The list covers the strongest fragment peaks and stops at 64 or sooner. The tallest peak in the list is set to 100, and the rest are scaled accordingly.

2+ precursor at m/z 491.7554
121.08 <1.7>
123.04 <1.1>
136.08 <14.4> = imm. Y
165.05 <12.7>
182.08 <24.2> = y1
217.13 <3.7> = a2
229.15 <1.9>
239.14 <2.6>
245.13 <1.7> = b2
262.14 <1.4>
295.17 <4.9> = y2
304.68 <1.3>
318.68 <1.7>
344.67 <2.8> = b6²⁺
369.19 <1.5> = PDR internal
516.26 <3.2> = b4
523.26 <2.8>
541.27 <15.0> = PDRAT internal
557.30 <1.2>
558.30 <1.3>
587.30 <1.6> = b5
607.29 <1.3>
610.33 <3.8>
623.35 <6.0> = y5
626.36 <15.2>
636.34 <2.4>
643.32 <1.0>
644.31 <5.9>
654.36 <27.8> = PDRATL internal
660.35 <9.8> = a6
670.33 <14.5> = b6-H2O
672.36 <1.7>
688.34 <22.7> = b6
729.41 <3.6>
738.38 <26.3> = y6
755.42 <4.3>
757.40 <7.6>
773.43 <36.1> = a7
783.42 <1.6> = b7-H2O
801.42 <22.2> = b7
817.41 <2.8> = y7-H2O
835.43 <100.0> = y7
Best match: FPDRATLY
Confidence: 99%
Competing matches: none found
Modifications: none
Theoretical neutral mass: 981.4920 Da
Precursor error: +4.3 ppm
Intensity explained: 82%
Cleavages seen: 7 of 7
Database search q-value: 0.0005
From protein: Protein arginine N-methyltransferase 1 (PRMT1, Q99873)
Protein positions: 192-199
Residues whose order the peaks leave open: none

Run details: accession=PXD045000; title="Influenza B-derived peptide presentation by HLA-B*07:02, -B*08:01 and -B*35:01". The biological material was derived from Homo sapiens. The peptides were not produced by a protease digestion step. Spectra from Q Exactive.